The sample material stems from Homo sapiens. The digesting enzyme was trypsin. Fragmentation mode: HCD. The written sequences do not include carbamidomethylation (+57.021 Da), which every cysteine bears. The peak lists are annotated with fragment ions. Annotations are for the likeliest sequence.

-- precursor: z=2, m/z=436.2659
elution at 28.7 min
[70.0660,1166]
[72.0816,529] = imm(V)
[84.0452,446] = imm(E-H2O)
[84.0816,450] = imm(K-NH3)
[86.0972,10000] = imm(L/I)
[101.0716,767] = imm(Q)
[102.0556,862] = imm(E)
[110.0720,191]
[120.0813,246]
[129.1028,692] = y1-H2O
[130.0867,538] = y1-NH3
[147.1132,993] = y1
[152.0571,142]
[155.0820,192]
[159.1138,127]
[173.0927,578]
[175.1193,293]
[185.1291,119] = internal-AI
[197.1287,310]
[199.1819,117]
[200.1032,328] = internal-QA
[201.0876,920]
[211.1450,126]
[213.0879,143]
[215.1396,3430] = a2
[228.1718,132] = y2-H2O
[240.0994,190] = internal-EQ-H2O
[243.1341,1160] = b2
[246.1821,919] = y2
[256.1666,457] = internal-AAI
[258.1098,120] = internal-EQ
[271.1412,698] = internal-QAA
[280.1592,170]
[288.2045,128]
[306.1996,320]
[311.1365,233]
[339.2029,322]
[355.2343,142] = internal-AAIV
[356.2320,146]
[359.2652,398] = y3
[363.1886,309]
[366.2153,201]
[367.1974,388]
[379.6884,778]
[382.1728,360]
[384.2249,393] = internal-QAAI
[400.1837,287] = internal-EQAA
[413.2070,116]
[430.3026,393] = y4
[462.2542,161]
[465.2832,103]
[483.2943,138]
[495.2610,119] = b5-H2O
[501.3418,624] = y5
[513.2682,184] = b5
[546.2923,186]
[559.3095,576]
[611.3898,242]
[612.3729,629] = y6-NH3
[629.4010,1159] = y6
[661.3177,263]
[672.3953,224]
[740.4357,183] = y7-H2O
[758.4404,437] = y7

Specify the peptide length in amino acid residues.
8 residues in total.

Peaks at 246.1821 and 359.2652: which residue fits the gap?
The step is 113.0831; leucine or isoleucine (L/I) has residue mass 113.0841 and matches it.

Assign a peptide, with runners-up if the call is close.
LEQAAIVK
Reliability: firm
Other candidates: nothing close

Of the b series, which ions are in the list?
b2 and b5.

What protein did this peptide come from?
Peptidyl-prolyl cis-trans isomerase FKBP5 (FKBP5, Q13451), residues 265 to 272.

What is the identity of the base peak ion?
m/z 86.0972 corresponds to imm(L/I), i.e. the immonium ion of leucine or isoleucine.